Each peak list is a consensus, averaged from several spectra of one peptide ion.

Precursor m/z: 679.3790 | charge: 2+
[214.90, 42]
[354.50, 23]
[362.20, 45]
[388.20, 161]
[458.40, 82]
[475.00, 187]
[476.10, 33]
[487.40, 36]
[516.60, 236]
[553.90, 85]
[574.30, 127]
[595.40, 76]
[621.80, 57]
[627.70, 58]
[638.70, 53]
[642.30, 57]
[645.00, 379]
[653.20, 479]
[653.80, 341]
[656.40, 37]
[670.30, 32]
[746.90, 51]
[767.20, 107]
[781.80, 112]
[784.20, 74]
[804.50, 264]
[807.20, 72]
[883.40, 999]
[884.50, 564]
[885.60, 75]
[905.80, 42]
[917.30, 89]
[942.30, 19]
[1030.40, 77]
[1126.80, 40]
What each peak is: 475.00 b4 | 476.10 b4 13C | 487.40 y5 | 553.90 b5-H2O | 574.30 y6 | 621.80 y12++ | 653.20 b6-H2O | 784.20 b7 | 883.40 y9 | 884.50 y9 13C | 942.30 b9 | 1030.40 y10
What it could be:
- DVLM(+15.99)PVLSAALGR	almost certain
Molecular formula: C59H104N16O18S; Calculated monoisotopic mass: 1356.7435 Da; Matched intensity: 52%; Bonds covered: 6 of 12; Stretches of unproven order: V2-L3, P5-L7, A10-R13

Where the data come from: Derived from Escherichia coli. Tandem mass spectra were obtained by CID. Fragment masses are of low resolution, good to about 0.5 m/z.